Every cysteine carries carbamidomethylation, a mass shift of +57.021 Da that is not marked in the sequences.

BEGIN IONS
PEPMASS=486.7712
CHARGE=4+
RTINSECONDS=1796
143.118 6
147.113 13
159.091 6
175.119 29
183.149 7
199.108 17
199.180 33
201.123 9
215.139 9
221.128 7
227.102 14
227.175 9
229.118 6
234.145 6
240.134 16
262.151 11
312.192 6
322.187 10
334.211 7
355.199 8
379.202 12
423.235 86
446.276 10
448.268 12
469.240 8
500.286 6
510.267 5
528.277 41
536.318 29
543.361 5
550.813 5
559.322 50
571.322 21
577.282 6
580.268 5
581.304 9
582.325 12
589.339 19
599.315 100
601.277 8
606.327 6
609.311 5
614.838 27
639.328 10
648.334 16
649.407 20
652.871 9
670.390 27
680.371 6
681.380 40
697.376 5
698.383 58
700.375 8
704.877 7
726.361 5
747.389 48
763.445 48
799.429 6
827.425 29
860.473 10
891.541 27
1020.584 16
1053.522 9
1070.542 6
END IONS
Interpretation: ERIEAVEPEKNLITFR
Probability: 99%
Modifications: none; Precursor mass error: +4.1 ppm; Intensity explained: 74%; Bonds covered: 12 of 15; Precursor neutral mass: 1943.056 Da
Ions assigned:
mz,ion
599.315,b5
423.235,y3
698.383,b6
559.322,y9++
763.445,y6
528.277,b4
199.180,internal LI-CO
536.318,y4
827.425,b7
175.119,y1
891.541,y7
670.390,a6
614.838,y10-H2O++
571.322,a5
649.407,y5
199.108,internal EP-CO
648.334,b11++
1020.584,y8
227.102,internal EP
582.325,internal PEKNL
446.276,y7++
322.187,y2
639.328,b11-H2O++
581.304,b5-H2O
1053.522,b9
227.175,internal LI
201.123,internal VE-CO
215.139,internal IT
355.199,internal PEK
469.240,internal PEKN
704.877,b12++
799.429,a7
229.118,internal VE
500.286,a4
680.371,b6-H2O
510.267,b4-H2O
550.813,y9-NH3++

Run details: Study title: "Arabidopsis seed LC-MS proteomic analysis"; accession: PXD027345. Sample from Arabidopsis thaliana. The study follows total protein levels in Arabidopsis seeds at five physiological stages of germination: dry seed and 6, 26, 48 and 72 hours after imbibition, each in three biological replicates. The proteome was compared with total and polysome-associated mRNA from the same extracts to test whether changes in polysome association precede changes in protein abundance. Sample conditions: strain: Columbia-0; material: germinating seeds; genotype: wild type; extract: total protein, chloroform/methanol precipitation, tryptic digest. Proteolysis was carried out with trypsin. Note that the data were acquired on Q Exactive HF with HCD fragmentation.